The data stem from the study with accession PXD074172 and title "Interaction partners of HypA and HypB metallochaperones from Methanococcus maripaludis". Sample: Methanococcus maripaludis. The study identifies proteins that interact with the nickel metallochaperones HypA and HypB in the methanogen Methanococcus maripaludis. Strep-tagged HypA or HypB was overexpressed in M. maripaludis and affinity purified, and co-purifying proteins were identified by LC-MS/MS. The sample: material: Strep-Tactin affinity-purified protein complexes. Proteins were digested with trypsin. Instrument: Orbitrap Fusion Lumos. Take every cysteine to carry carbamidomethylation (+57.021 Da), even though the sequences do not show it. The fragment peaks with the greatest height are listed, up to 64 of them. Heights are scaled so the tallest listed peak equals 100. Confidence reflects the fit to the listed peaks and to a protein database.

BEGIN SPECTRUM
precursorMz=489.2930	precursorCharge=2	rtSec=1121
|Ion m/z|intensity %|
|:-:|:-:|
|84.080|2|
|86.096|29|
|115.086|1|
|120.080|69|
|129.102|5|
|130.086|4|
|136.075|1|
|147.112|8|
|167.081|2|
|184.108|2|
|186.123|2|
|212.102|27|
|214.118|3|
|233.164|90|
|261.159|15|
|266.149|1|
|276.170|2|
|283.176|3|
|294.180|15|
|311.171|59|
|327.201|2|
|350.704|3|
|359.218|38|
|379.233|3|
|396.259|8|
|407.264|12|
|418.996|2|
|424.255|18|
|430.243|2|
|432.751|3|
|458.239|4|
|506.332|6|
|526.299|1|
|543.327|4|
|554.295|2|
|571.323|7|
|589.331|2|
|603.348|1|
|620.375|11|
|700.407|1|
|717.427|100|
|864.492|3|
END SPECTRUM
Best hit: LFPNVIFK - confident
Elemental formula: C50H76N10O10 | Calculated mass: 976.5746 Da | Explained intensity: 96% | Bond coverage: 7 of 7 | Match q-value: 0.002 | Precursor neutral mass: 976.571 Da | Termini: one end was not made by the enzyme | Residues the ladder does not order: none
Assignments: 84.080 = imm(K-NH3); 86.096 = imm(L/I); 120.080 = imm(F); 129.102 = y1-H2O; 130.086 = y1-NH3; 147.112 = y1; 184.108 = internal PN-CO; 186.123 = internal NV-CO; 212.102 = internal PN; 214.118 = internal NV; 233.164 = a2; 261.159 = b2; 276.170 = y2-H2O; 294.180 = y2; 311.171 = internal PNV; 327.201 = internal NVI; 350.704 = y6-NH3++; 359.218 = y6++; 407.264 = y3; 424.255 = internal PNVI; 432.751 = y7++; 458.239 = internal FPNV; 506.332 = y4; 543.327 = a5; 554.295 = b5-NH3; 571.323 = b5; 603.348 = y5-NH3; 620.375 = y5; 700.407 = y6-NH3; 717.427 = y6; 864.492 = y7